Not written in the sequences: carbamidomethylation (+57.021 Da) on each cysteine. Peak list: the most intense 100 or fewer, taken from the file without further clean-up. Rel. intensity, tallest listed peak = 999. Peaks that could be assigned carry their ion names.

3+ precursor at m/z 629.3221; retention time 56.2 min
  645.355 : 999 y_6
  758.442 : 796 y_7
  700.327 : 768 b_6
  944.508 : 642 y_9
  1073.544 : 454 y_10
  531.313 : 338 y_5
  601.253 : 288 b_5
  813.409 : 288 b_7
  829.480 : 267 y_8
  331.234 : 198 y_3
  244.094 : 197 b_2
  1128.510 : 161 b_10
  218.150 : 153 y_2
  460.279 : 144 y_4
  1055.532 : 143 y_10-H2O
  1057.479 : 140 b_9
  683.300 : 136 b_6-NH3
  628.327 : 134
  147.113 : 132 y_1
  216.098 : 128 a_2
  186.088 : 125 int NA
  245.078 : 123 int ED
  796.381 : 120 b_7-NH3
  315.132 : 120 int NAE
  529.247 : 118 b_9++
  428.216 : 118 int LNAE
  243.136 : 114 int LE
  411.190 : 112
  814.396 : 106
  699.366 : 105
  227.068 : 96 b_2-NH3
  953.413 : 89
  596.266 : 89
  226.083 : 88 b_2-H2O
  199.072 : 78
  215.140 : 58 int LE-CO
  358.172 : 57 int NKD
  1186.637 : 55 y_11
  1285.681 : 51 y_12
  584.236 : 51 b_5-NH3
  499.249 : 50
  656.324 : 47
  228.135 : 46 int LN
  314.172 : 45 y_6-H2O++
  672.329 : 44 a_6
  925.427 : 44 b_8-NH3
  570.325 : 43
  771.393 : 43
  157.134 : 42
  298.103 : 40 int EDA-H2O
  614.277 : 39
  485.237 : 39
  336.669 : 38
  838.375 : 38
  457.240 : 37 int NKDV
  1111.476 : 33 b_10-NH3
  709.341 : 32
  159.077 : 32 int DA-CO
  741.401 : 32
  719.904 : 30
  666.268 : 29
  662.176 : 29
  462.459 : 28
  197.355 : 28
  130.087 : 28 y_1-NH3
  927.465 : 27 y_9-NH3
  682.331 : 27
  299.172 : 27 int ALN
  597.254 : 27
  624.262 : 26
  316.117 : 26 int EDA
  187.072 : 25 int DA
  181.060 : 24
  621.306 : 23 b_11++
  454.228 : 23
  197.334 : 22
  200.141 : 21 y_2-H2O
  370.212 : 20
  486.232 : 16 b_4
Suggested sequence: NENKDVLEDALNAELAK, probability 0.99
Chemical formula: C79H132N22O31
Monoisotopic mass: 1884.9429 Da
Error: +0.8 ppm
Share of listed intensity explained: 85%
Backbone bonds with an ion: 14 of 16
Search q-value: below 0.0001
From protein: EDC4-like protein pdc1 beta-propeller domain-containing protein (SMACR_04128, A0A8S8ZG54)
Protein positions: 494-510
Protein's organism: Sordaria macrospora
Observed mass: 1884.944 Da
Stretches of unproven order: N1-E2, N3-K4

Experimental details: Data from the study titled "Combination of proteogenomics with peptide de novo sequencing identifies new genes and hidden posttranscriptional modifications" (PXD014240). Sampled organism(s): Sordaria macrospora. The sample: strain: R19027 (wild type); genotype: wild type; genome: PRJNA391581; material: mycelium; time: 7 days; medium: BMM liquid medium; method: trypsin digestion, pH 8. The proteins underwent trypsin digestion.